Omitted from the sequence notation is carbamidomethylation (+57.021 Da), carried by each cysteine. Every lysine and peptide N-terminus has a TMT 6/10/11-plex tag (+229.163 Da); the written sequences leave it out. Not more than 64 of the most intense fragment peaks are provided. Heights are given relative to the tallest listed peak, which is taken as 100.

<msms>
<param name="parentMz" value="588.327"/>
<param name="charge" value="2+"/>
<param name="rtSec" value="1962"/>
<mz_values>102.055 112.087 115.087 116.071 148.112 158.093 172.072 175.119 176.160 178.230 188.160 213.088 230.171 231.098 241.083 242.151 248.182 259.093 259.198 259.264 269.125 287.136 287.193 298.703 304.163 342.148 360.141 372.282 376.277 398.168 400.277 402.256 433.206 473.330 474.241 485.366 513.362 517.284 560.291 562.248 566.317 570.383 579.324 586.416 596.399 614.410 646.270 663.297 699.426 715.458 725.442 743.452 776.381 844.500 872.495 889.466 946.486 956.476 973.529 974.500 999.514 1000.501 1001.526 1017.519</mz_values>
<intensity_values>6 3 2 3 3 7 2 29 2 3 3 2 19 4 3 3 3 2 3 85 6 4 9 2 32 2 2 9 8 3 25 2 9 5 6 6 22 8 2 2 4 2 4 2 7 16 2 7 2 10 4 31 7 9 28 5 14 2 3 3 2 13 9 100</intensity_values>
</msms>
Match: GLITEEER (0.99)
PTMs: only the fixed ones; Theoretical neutral mass: 1174.6397 Da; From protein: DNA-directed RNA polymerase subunit beta' (rpoC, P37871); Taxon: Bacillus subtilis; Order taken from the database: none
Fragment assignments:
102.055: imm(E)
112.087: imm(R-17)
158.093: y1-17
175.119: y1
213.088: int(TE-18)
230.171: cleaved tag
231.098: int(TE)
241.083: int(EE-18)
259.093: int(EE)
259.198: a1
287.136: y2-17
287.193: b1
304.163: y2
360.141: int(TEE)
372.282: a2
400.277: b2
433.206: y3
485.366: a3
513.362: b3
562.248: y4
579.324: prec-18(2+)
586.416: a4
596.399: b4-18
614.410: b4
646.270: y5-17
663.297: y5
715.458: a5
725.442: b5-18
743.452: b5
776.381: y6
844.500: a6
872.495: b6
889.466: y7

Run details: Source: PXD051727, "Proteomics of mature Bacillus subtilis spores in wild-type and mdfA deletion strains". Sample from Bacillus subtilis PY79. Conditions of this sample: strain: PY79; material: mature spores; extract: high pH reversed-phase peptide fraction; fraction: 1. Digest: trypsin. Spectra from Orbitrap Fusion.